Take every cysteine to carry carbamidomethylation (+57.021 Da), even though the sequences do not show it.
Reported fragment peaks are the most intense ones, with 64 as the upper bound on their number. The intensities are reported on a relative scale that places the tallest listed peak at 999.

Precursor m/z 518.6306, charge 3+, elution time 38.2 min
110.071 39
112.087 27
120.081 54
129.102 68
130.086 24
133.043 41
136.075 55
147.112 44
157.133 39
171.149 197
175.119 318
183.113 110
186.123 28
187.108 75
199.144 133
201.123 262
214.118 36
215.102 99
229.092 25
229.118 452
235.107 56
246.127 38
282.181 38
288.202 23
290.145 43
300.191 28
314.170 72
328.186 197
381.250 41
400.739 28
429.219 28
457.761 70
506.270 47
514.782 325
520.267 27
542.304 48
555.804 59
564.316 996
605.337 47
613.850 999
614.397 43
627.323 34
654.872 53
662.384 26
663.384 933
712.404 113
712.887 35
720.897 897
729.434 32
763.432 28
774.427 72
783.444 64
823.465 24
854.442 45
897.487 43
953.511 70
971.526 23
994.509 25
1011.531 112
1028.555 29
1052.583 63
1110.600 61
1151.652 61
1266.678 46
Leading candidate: IDVVVNNAGILRDR (99%)
Modified residues: none; Share of listed intensity explained: 84%; Bonds covered: 10 of 13; From protein: Peroxisomal multifunctional enzyme type 2 (HSD17B4, P51659); Protein positions: 93-106; Precursor neutral mass: 1552.870 Da; Order not fixed by the main ion series: G9-R12
Fragment ions:
112.087	immonium R-NH3
171.149	int VV-CO
175.119	y1
186.123	int VN-CO
187.108	int DV-CO
199.144	int VV
201.123	a2
214.118	int VN
215.102	int DV
229.092	int NN
229.118	b2
290.145	y2
300.191	a3
314.170	int DVV
328.186	b3
400.739	y7++
429.219	y3-NH3
457.761	y8++
506.270	y9-NH3++
514.782	y9++
542.304	y4-NH3
555.804	y10-NH3++
564.316	y10++
605.337	y11-NH3++
613.850	y11++
654.872	y12-NH3++
663.384	y12++
712.404	y6-NH3
720.897	y13++
729.434	y6
783.444	y7-NH3
897.487	y8-NH3
1011.531	y9-NH3
1028.555	y9
1110.600	y10-NH3

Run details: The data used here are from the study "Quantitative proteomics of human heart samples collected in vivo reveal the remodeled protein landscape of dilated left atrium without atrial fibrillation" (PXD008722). Biological source: Homo sapiens. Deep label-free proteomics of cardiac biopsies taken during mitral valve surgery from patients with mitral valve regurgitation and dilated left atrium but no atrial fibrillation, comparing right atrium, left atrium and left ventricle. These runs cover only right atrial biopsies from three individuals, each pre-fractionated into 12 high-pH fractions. Recorded for this sample: material: right atrium biopsy; clinical group: mitral valve regurgitation; fraction: 11. The enzyme used for digestion was trypsin. Acquired on Q Exactive with HCD.